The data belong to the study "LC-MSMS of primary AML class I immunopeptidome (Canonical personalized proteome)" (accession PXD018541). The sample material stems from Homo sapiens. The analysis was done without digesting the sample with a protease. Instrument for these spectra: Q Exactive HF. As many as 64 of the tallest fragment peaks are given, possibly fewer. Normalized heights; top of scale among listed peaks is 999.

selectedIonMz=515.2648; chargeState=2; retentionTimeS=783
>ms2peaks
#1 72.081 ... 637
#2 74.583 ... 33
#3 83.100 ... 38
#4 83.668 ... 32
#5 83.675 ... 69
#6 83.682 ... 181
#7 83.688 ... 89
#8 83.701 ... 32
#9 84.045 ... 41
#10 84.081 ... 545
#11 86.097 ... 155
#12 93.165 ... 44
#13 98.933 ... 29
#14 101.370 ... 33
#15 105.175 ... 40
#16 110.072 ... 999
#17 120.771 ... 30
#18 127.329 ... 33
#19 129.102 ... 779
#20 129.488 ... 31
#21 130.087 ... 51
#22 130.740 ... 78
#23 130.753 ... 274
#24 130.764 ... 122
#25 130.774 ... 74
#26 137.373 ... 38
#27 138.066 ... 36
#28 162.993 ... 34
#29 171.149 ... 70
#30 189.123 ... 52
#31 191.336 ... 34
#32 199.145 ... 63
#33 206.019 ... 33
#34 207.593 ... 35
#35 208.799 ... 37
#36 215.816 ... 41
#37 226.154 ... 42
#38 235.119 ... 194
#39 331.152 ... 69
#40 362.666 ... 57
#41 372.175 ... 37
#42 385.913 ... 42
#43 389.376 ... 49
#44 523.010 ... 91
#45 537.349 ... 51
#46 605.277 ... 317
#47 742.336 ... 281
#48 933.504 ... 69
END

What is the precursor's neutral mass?
1028.515 Da, obtained as 2 × (m/z − 1.00728).

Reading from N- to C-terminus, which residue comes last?
A, that is, alanine.

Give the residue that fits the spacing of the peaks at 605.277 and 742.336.
The interval measures 137.059 and matches histidine (H), residue mass 137.059.

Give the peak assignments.
imm V = 72.081, imm Q-NH3 = 84.045, imm H = 110.072, int. VV-CO = 171.149, y2 = 189.123, int. VV = 199.145, b2 = 235.119, b3-H2O = 331.152, b6-H2O²⁺ = 362.666, b5 = 605.277, b6 = 742.336

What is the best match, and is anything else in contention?
HPNQQHVVA
Est. probability: 0.95

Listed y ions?
y2.